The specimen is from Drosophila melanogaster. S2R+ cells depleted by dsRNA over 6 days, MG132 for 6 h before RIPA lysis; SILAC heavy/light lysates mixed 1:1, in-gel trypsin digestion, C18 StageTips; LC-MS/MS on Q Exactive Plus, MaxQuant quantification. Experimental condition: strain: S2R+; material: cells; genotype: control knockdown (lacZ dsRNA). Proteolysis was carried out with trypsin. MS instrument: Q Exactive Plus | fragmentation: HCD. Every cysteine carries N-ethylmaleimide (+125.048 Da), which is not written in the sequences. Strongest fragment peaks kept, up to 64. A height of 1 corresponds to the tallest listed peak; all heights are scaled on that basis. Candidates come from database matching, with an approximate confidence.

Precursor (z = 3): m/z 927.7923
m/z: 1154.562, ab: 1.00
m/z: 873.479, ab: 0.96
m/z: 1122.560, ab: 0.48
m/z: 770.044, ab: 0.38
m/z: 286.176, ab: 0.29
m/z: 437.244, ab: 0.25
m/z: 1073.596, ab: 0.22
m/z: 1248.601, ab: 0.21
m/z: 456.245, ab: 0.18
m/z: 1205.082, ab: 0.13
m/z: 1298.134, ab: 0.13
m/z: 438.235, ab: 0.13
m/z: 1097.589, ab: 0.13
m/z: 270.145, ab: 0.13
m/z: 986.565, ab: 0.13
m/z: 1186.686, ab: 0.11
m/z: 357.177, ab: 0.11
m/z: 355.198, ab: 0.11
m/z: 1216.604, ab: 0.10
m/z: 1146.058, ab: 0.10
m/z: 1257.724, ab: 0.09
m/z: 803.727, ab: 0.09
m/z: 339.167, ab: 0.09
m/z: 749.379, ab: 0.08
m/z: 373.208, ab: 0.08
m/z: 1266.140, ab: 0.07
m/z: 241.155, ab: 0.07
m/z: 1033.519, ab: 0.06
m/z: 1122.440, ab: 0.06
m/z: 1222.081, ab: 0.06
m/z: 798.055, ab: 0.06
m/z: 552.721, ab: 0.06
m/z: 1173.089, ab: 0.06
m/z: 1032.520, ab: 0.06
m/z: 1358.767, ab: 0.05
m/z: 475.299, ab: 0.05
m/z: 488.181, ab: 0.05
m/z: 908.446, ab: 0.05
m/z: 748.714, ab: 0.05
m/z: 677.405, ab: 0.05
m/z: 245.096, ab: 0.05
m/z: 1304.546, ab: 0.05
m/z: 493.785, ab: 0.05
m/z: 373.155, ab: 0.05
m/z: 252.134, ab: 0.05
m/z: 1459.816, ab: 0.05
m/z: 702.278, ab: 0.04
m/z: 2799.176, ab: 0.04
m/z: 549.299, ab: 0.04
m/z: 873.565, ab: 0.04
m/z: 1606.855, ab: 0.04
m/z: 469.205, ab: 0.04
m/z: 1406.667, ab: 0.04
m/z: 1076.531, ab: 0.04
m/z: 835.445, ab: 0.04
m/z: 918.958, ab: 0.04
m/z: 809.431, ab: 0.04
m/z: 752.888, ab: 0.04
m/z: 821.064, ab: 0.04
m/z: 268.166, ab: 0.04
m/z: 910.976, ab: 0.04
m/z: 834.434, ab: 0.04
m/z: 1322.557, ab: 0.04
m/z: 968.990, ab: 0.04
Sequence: SVVSTPM(+15.99)QDVDM(+15.99)TTALSLPTAEATKR, 99%
Calculated monoisotopic mass: 2780.3572 Da
Bond coverage: 15 of 25
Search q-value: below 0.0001
From protein: Ubiquitin conjugation factor E4 B (Ube4B, Q9VK44)
Species: Drosophila melanogaster
Observed mass: 2780.355 Da
Peak labels:
y21++	1154.56
y8	873.48
y21-CH4SO++	1122.56
b3	286.18
y8++	437.24
y10	1073.60
y23++	1248.60
b5-H2O	456.25
y22++	1205.08
y24++	1298.13
int. PTA	270.15
y9	986.57
y11	1186.69
b4-H2O	355.20
y23-CH4SO++	1216.60
y21-NH3++	1146.06
y12	1257.72
b4	373.21
y24-CH4SO++	1266.14
y22-CH4SO++	1173.09
y19++	1032.52
y13	1358.77
y4	475.30
int. PM(+15.99)QD	488.18
int. PM(+15.99)	245.10
b12-H2O	1304.55
y9++	493.79
int. PM(+15.99)Q	373.16
int. PTA-H2O	252.13
y14	1459.82
int. PM(+15.99)QDVD	702.28
y15	1606.86
b3-H2O	268.17
y17++	910.98
b12	1322.56